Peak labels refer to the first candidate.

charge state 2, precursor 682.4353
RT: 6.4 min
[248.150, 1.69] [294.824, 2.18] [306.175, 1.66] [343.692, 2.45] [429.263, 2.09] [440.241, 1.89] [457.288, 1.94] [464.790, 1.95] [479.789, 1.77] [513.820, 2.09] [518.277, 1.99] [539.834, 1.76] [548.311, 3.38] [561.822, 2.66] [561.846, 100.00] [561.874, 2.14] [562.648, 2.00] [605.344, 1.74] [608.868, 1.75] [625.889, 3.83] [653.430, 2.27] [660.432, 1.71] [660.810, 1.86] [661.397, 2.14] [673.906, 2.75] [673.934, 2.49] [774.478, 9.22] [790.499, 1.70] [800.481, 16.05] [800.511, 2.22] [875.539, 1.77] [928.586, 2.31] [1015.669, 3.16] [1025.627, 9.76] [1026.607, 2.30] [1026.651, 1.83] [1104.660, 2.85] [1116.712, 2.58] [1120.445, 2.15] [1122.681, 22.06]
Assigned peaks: 800.48 (y7); 928.59 (y8 +K); 464.79 (y8++); 1025.63 (y9 +P); 1122.68 (y10 +P); 561.85 (y10++); 625.89 (y11++ +K); 1015.67 (b9); 1116.71 (b10 +T); 1104.66 (y10-H2O); 673.93 (prec-NH3++); 548.31 (PPKPQ internal); 661.40 (PPKPQI internal)
Likeliest peptide: IKPPKPQIITTK (high)
Modified residues: none
Formula: C64H114N16O16
Calculated monoisotopic mass: 1362.8599 Da
Cleavages seen: 7 of 11
Species: Mus musculus

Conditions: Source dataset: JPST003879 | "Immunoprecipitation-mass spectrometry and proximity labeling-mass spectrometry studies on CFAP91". Taxonomy: Mus musculus. Experimental condition: method: nanoLC-MS/MS, timsTOF Pro. enzyme=trypsin.